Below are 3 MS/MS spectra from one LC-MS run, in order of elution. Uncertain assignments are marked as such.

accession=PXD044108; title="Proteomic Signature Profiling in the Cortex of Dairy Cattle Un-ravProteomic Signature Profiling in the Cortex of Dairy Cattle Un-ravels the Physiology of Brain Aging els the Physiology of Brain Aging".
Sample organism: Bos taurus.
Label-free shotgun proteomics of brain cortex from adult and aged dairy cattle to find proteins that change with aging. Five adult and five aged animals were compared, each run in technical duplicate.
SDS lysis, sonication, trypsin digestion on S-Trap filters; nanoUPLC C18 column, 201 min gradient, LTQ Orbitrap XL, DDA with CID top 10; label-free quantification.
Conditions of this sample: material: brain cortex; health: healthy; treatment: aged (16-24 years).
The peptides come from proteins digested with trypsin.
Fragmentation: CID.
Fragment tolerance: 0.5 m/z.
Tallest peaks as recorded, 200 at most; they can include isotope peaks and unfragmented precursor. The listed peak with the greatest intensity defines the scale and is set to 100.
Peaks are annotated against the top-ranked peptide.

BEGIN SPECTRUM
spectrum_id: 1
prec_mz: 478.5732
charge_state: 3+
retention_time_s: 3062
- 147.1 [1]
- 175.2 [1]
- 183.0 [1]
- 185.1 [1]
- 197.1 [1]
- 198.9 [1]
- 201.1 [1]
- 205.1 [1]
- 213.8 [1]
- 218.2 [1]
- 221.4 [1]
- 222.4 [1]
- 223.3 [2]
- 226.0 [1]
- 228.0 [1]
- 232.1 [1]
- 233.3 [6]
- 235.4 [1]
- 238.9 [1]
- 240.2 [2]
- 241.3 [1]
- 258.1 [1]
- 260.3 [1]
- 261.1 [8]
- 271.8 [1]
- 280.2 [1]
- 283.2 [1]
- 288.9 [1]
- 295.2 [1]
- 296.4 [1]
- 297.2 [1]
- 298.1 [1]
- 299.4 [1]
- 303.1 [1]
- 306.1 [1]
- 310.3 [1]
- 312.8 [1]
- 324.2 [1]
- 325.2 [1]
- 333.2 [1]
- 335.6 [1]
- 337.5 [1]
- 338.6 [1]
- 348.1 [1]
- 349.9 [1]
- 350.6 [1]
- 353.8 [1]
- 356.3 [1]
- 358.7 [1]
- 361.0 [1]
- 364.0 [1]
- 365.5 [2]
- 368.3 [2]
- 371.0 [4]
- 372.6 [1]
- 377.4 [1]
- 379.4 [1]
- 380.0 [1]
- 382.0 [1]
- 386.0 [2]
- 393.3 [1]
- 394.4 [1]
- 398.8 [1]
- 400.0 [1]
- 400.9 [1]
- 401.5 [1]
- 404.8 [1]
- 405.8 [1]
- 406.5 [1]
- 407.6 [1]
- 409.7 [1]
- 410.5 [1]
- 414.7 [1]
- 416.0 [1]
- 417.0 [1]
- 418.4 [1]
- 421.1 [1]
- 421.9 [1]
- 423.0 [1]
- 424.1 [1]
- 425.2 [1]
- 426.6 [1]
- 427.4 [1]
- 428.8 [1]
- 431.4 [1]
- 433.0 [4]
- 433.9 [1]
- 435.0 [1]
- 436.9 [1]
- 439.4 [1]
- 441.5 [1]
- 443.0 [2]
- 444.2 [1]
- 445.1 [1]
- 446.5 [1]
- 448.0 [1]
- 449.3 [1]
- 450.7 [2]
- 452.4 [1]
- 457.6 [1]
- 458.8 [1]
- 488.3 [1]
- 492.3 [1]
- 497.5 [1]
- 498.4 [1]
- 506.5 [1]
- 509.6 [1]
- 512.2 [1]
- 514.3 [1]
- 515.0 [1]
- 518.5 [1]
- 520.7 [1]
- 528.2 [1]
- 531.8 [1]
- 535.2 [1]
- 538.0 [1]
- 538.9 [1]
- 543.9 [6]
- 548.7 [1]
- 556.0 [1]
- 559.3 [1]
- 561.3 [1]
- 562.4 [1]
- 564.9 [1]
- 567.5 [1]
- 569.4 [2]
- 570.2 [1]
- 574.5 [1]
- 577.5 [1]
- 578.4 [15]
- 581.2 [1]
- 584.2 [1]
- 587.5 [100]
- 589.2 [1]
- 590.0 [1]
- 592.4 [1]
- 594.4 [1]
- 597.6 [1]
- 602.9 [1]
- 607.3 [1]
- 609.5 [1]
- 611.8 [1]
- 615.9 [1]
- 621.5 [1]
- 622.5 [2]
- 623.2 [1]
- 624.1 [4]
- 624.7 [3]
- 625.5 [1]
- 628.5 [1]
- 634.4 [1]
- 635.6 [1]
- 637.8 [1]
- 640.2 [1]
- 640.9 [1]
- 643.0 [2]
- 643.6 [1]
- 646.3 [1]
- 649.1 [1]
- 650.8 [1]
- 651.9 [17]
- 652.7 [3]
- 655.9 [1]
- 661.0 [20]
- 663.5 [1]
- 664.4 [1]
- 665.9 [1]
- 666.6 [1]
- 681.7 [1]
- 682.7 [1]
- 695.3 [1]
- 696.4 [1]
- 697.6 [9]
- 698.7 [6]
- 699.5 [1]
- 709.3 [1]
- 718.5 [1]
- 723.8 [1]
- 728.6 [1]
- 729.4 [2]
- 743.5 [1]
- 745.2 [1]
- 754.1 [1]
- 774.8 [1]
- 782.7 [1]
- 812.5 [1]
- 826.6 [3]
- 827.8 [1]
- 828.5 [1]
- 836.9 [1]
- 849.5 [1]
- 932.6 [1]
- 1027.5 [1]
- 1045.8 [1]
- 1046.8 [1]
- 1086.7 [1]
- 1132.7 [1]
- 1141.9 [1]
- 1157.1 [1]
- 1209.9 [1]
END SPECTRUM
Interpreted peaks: 587.5 y(11)++ | 661.0 y(12)++ | 651.9 y(12)-H2O++ | 578.4 y(11)-H2O++ | 261.1 b(2) | 543.9 y(10)++ | 233.3 a(2)
Assignment: IFSGSSHQDLSQK, 0.25; KC[+57.0215]SSGGASLAAGPGGR selected as M+1, 0.25; MFLWQREGPGGR, 0.20

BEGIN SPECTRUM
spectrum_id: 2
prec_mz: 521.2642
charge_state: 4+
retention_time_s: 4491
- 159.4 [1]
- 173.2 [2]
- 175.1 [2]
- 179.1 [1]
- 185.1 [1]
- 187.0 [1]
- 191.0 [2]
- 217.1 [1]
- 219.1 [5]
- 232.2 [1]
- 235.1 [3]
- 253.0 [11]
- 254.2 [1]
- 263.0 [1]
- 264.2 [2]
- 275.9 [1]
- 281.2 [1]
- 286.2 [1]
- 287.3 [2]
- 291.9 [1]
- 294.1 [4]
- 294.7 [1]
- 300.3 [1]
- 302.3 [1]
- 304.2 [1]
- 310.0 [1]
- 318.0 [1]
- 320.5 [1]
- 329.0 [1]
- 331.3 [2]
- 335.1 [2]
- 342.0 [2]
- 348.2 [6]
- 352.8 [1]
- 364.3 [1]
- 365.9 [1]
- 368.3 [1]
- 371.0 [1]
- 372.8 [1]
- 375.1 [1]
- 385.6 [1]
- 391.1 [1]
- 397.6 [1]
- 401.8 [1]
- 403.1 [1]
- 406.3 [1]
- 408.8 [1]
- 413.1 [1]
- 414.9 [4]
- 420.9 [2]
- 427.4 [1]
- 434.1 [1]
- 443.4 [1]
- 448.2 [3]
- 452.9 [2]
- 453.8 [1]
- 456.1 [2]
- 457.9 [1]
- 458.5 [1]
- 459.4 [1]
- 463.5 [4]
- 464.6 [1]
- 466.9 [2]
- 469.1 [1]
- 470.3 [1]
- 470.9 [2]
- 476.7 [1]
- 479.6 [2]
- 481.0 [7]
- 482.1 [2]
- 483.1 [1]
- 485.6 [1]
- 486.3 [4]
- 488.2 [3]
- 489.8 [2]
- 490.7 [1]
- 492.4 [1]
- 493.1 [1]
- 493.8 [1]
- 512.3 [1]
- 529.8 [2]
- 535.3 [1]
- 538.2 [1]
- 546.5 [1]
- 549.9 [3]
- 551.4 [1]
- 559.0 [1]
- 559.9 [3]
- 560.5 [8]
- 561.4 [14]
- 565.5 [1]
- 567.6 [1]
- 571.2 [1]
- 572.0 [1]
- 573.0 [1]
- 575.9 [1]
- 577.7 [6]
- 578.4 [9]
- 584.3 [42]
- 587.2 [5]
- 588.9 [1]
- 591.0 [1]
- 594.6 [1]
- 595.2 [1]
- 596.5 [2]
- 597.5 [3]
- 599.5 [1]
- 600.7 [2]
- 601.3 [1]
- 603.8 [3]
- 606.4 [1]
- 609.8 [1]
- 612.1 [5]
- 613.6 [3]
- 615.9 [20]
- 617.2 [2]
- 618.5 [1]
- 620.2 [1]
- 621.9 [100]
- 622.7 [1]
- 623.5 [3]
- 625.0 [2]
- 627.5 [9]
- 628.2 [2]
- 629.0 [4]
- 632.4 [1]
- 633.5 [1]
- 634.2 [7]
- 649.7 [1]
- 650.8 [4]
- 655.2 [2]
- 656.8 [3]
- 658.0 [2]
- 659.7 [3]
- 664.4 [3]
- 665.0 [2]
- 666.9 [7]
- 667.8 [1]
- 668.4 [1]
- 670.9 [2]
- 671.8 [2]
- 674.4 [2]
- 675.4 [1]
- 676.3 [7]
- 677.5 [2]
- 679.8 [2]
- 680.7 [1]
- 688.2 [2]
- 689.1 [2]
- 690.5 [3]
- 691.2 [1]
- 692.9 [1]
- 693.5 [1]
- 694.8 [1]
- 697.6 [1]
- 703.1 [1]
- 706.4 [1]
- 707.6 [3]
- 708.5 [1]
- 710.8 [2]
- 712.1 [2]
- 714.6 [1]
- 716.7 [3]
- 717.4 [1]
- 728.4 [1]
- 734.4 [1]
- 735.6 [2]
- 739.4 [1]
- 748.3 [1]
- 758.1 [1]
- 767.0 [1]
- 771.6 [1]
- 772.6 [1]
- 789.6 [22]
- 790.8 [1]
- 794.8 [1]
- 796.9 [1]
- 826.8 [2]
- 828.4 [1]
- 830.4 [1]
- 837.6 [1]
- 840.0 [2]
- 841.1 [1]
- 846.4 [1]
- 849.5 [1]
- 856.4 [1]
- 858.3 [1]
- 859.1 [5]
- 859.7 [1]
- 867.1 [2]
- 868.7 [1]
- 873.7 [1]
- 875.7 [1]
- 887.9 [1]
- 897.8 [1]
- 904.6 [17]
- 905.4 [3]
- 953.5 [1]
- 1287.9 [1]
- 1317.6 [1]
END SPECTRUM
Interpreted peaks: 621.9 y(17)+++ | 584.3 y(16)+++ or b(16)+++ | 789.6 b(14)++ | 904.6 b(17)++ | 253.0 y(5)++ | 627.5 b(11)++ | 578.4 y(16)-H2O+++ or b(16)-H2O+++ | 676.3 b(12)++ | 587.2 b(6) | 219.1 b(2) | 486.3 y(5)-H2O
Assignment: AFLASPEHMNRPINGN[+0.9840]GKQ, 0.55; AFLASPEHMNRPIN[+0.9840]GNGKQ, 0.20; AFLASPEHMNRPINGNGKQ[+0.9840], 0.10
Protein: Glutathione S-transferase P (GSTP1, P28801)

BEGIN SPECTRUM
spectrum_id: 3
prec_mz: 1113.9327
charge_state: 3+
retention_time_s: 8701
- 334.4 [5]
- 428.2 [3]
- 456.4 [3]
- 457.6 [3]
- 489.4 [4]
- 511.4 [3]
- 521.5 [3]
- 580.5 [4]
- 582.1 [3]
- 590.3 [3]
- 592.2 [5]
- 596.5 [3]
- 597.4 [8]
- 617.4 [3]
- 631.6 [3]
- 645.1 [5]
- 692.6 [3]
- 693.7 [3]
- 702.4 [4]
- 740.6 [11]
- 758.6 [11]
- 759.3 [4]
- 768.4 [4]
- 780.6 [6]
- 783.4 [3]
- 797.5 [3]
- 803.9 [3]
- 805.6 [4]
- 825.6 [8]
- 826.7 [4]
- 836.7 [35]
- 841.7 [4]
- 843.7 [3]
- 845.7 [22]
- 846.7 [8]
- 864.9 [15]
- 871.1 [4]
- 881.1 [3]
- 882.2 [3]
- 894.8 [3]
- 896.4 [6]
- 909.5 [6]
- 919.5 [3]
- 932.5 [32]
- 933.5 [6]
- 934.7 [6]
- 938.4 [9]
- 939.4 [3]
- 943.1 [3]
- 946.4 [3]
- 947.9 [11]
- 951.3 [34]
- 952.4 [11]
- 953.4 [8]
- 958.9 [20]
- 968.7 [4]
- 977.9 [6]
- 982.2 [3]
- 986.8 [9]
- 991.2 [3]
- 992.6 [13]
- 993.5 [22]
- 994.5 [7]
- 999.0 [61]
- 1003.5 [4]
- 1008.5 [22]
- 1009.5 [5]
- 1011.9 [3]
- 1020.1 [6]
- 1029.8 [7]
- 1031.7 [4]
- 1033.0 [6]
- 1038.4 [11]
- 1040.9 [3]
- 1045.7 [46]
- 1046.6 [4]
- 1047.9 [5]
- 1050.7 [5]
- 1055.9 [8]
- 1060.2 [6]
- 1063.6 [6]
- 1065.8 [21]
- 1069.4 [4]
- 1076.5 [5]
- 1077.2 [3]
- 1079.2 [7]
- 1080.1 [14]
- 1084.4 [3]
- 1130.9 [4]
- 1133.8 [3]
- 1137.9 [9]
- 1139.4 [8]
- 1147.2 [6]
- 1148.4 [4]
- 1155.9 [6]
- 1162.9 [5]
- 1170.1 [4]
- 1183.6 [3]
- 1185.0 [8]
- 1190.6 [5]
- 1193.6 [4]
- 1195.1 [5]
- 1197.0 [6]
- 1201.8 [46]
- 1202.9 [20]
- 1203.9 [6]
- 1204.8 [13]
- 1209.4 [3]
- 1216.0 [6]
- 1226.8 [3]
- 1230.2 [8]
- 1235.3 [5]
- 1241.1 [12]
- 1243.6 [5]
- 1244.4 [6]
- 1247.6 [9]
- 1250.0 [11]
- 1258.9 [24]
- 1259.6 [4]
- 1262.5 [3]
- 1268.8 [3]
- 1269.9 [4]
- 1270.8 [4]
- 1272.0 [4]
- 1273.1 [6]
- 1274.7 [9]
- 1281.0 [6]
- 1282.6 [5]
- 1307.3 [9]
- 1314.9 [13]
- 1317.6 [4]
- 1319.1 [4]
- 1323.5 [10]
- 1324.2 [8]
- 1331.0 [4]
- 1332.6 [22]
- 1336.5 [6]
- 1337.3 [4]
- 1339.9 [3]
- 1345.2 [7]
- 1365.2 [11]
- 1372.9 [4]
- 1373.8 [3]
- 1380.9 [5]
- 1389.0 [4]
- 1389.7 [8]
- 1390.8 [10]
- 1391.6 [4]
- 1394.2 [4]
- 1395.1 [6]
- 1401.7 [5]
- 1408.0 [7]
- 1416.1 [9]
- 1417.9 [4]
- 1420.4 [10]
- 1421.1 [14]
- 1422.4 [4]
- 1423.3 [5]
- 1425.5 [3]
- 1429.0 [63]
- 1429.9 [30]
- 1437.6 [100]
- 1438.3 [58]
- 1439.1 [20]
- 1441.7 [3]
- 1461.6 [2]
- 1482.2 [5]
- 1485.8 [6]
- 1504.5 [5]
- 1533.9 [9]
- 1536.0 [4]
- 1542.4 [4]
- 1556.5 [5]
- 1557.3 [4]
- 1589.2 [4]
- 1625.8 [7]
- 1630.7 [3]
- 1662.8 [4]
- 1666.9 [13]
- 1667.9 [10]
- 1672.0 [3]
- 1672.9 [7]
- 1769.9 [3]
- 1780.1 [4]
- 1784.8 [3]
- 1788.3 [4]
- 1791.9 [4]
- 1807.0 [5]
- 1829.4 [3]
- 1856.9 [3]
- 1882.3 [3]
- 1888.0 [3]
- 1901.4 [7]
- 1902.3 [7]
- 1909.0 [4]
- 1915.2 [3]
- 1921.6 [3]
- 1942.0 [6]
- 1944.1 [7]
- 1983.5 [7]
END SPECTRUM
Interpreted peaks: none
Assignment: no confident match